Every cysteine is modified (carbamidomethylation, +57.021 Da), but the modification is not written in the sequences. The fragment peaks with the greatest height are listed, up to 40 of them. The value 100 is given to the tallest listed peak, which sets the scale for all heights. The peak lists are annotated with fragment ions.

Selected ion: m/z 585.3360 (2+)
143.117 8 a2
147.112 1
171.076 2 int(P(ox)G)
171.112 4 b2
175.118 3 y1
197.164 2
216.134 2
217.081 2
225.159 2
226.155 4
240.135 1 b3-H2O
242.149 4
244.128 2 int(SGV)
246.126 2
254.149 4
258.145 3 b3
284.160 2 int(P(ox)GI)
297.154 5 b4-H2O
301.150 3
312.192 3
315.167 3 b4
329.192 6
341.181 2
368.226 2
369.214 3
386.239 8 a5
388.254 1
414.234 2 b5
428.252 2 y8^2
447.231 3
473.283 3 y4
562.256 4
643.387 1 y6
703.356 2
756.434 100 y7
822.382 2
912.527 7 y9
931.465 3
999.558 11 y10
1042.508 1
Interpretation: GLSGVP(ox)GIKGP(ox)R (medium)

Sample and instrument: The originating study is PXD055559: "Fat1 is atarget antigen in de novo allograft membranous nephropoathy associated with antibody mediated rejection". Biological source: Homo sapiens. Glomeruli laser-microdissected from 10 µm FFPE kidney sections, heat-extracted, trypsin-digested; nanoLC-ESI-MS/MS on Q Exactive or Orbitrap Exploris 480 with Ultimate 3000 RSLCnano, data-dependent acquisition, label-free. The sample: material: kidney allograft glomeruli (laser-microdissected, FFPE). Digestion of the proteins employed trypsin.